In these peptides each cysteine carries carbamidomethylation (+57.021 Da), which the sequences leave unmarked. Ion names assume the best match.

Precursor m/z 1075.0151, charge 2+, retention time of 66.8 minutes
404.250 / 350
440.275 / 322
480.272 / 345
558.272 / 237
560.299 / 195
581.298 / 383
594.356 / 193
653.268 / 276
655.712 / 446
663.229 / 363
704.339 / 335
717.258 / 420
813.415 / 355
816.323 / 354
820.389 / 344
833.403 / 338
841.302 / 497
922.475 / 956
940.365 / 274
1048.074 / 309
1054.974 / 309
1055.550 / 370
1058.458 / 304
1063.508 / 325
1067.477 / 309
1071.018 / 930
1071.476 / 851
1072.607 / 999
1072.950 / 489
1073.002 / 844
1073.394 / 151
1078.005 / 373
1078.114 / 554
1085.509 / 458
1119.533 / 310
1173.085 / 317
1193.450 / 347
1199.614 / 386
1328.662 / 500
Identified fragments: y4+ = 404.250 | b8+ = 841.302 | b9+ = 940.365 | y10+ = 1072.607
Rank 1: DFGDSGFDVHDPFPVLGVTK
Chance of being right: 60%

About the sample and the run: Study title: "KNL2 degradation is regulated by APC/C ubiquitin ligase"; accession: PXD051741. Biological source: Arabidopsis thaliana. Recorded for this sample: extract: IgG bead affinity purification, in-gel tryptic digest. Digestion of the proteins employed trypsin. Instrument of acquisition: maXis.